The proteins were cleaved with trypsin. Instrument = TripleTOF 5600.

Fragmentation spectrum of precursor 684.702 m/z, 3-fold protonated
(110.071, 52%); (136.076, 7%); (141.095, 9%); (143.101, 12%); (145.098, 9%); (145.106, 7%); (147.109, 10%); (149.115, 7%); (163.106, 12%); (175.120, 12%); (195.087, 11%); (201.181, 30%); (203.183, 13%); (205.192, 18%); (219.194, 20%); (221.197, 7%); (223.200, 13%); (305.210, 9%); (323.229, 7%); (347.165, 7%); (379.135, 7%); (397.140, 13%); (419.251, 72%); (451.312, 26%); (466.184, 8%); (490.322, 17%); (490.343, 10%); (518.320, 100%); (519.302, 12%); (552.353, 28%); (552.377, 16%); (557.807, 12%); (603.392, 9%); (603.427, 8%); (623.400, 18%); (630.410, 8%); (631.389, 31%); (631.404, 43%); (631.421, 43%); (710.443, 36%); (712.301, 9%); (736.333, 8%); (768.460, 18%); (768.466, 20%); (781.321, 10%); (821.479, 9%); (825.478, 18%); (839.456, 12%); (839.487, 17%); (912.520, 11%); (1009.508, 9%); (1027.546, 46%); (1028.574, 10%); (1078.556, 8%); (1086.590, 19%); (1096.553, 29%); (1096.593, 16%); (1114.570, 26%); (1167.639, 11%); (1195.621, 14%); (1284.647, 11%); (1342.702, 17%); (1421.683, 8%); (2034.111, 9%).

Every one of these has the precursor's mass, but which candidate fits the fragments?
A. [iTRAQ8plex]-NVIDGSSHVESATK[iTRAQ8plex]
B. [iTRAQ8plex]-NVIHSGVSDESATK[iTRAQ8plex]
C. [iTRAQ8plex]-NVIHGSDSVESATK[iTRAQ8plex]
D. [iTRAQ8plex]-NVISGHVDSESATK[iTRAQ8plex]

The answer is [iTRAQ8plex]-NVIHGSDSVESATK[iTRAQ8plex], option C. b and y ions with a match: 9 for A, 11 for B, 14 for C and 9 for D.

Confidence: very strong, 99%
What each peak is: 110.071 -> immonium H; 195.087 -> internal HG; 305.210 -> whole tag; 419.251 -> b1; 451.312 -> y1; 490.322 -> a2; 518.320 -> b2; 552.353 -> y2; 623.400 -> y3; 631.404 -> b3; 710.443 -> y4; 768.466 -> b4; 821.479 -> y5-H2O; 825.478 -> b5; 839.487 -> y5; 912.520 -> b6; 1027.546 -> b7; 1096.553 -> b8-H2O; 1114.570 -> b8; 1195.621 -> b9-H2O; 1284.647 -> y10; 1342.702 -> b10; 1421.683 -> y11